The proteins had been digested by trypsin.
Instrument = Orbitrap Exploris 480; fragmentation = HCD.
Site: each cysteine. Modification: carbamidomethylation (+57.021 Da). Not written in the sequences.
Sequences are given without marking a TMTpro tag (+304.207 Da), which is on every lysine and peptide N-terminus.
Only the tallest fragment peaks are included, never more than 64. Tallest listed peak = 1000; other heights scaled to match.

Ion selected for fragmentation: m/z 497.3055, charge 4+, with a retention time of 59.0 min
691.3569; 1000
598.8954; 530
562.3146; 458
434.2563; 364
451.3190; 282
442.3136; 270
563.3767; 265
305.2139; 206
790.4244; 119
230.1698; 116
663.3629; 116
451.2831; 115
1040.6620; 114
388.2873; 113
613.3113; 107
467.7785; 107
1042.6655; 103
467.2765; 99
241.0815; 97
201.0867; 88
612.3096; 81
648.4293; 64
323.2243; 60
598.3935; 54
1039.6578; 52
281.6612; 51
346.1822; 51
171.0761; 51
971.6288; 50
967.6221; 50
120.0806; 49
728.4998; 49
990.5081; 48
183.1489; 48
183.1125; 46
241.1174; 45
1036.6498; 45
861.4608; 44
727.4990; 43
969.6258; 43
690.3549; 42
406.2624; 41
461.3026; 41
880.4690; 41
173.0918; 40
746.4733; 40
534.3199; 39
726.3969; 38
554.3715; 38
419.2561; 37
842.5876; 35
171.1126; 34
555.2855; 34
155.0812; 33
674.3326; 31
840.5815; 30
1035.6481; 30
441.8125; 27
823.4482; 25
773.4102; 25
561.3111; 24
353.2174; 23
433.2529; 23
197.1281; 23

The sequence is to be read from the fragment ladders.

Precursor (4+) at m/z 497.3055: neutral mass 1985.193 Da.

b ladder, read from the N-terminal end, beginning with a proton (1.007):
b1 434.2563: +433.2490 = E with the terminal +304.21
b2 562.3146: +128.0583 = Q
b3 691.3569: +129.0423 = E
b4 790.4244: +99.0675 = V
b5 861.4608: +71.0364 = A
b6 990.5081: +129.0473 = E
Last b -> MH+ - H2O (whole peptide): 977.68 = unidentified residues

Reading, N- to C-terminus: EQEVAE<gap 977.68> (unresolved stretches are given as masses).

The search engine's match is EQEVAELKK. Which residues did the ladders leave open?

977.68: LK(+304.21)K(+304.21), 977.688 by calculation
The whole peptide comes to 1985.198 Da, against 1985.193 measured.

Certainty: secure
Annotation:
451.3190 y1
442.3136 y2²⁺
563.3767 y4²⁺
598.8954 y5²⁺
648.4293 y6²⁺
434.2563 b1
562.3146 b2
691.3569 b3
790.4244 b4
861.4608 b5
990.5081 b6
554.3715 y4-H2O²⁺
674.3326 b3-NH3
406.2624 a1
534.3199 a2
663.3629 a3
171.1126 internal VA
173.0918 internal AE-CO
201.0867 internal AE
746.4733 internal AELK
305.2139 whole tag